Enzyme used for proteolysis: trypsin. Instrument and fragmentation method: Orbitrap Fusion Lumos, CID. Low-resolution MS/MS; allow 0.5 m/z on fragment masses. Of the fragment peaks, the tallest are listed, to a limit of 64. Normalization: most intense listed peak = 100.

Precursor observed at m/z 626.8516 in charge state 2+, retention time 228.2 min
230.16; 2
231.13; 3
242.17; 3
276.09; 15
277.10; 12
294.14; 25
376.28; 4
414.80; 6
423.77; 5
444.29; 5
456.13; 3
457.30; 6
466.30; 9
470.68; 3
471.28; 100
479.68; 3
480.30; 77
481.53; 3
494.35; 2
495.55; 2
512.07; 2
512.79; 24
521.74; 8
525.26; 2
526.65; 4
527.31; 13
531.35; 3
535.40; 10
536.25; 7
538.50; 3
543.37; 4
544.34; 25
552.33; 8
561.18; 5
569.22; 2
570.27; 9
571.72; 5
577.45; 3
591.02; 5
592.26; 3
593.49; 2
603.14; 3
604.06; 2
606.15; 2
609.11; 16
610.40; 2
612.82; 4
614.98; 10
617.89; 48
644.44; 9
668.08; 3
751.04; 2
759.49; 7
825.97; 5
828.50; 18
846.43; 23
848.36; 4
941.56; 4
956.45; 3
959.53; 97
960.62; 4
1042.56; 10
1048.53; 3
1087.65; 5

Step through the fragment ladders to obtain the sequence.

The precursor's neutral mass is 1251.689 Da, given m/z 626.8516 and charge 2+.

Start at 19.018 (water plus a proton) and follow the y series from the C-terminus:
y2 294.14: +275.12 = tentatively C(+57.02) + D, or F + Q, or M(+15.99) + Q, order unknown
y4 494.35: +200.21 = tentatively A + E, or L/I + S, or T + V, order unknown
y5 609.11: +114.76 = D
From the last y ion up to MH+: 643.59 = tentatively G + K(+229.16), after taking off the terminal +229.16, order unknown

b series (read from the N-terminus; start 1.007, a proton):
b2 444.29: +443.28 = tentatively D + V, or L/I + T, after taking off the terminal +229.16, order unknown
b3 531.35: +87.06 = S
b4 644.44: +113.09 = L/I
b5 759.49: +115.05 = D
b6 846.43: +86.94 = S
b7 959.53: +113.10 = L/I
b8 1087.65: +128.12 = Q
From the last b ion to the whole peptide (MH+, less water): 147.04 = F

Together the steps give <443.28>SLDSLQF, with each open stretch written as its mass. Mass does not tell L from I, so L stands for either.

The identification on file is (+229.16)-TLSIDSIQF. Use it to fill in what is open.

(+229.16)-TL weighs 443.295, for the gap of 443.28.
Calculated mass 1251.691 Da; observed 1251.689 Da.

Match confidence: almost certain
Fragment ions: y2-H2O = 276.09 | y2 = 294.14 | b2 = 444.29 | y4 = 494.35 | b3 = 531.35 | y5 = 609.11 | p-H2O++ = 617.89 | b4 = 644.44 | b5 = 759.49 | b6-H2O = 828.50 | b6 = 846.43 | b7-H2O = 941.56 | b7 = 959.53 | b7 M+1 = 960.62 | b8 = 1087.65